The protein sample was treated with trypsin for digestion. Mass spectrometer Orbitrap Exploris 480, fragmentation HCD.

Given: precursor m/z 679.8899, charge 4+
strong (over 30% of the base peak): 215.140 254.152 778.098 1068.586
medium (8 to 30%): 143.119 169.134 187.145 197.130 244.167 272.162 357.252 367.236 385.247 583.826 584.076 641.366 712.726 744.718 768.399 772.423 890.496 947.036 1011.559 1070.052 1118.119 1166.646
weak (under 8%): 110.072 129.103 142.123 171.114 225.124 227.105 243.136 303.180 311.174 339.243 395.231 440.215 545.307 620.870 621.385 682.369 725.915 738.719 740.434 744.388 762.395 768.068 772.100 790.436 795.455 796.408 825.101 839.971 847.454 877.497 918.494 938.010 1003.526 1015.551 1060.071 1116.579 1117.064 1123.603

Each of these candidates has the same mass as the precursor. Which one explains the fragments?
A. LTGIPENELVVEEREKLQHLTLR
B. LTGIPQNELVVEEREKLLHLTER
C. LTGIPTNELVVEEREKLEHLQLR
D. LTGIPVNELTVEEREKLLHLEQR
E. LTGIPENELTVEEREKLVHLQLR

D = LTGIPVNELTVEEREKLLHLEQR. Ion matches (b and y): 6 for A, 7 for B, 11 for C, 19 for D and 6 for E.

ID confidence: very likely
Fragment matches:
- 110.07: H immonium
- 143.12: GI-28 internal
- 171.11: GI internal
- 187.15: a_2
- 197.13: b_2-18
- 215.14: b_2
- 225.12: EL-18 internal
- 243.14: EL internal
- 244.17: a_3
- 254.15: b_3-18
- 272.16: b_3
- 303.18: y_2
- 311.17: PVN internal
- 357.25: a_4
- 367.24: b_4-18
- 385.25: b_4
- 440.22: PVNE internal
- 545.31: y_4
- 641.37: b_17(3+)
- 682.37: y_5
- 712.73: y_17(3+)
- 725.92: y_11(2+)
- 778.10: y_19(3+)
- 790.44: y_12(2+)
- 795.46: y_6
- 839.97: y_13(2+)
- 890.50: y_14(2+)
- 947.04: y_15(2+)
- 1011.56: y_16(2+)
- 1060.07: y_17-17(2+)
- 1068.59: y_17(2+)
- 1118.12: y_18(2+)
- 1166.65: y_19(2+)